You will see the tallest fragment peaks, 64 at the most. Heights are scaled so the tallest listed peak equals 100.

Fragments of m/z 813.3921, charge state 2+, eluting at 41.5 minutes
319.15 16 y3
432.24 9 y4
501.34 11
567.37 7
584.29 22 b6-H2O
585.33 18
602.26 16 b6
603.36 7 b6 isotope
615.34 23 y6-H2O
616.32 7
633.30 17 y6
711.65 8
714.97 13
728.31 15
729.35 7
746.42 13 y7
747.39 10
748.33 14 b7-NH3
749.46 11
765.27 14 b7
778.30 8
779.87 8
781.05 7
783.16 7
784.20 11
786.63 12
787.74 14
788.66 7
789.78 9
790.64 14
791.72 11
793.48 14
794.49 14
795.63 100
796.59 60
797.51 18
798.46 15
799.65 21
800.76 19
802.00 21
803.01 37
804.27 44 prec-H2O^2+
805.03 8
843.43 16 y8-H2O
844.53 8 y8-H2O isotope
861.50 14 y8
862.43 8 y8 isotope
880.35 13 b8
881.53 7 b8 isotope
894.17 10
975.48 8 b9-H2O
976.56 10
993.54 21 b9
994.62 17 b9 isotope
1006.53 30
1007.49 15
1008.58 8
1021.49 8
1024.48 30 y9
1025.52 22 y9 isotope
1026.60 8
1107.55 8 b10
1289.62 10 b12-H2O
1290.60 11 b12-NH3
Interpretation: ANSETVYDLNSIGSR [0.99]
Mods: none | Formula: C67H108N20O27 | Calculated mass: 1624.7693 Da | Intensity explained: 38% | Bond coverage: 7 of 14 | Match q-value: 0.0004 | Neutral mass: 1624.770 Da | Order not fixed by the main ion series: A1-V6, G13-R15

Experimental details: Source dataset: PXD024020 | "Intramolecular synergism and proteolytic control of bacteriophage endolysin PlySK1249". Organisms in this study: Streptococcus agalactiae FSL S3-026 and Streptococcus dysgalactiae subsp. equisimilis SK1249. Proteins were cut into peptides with trypsin. Low-resolution MS/MS; allow 0.5 m/z on fragment masses.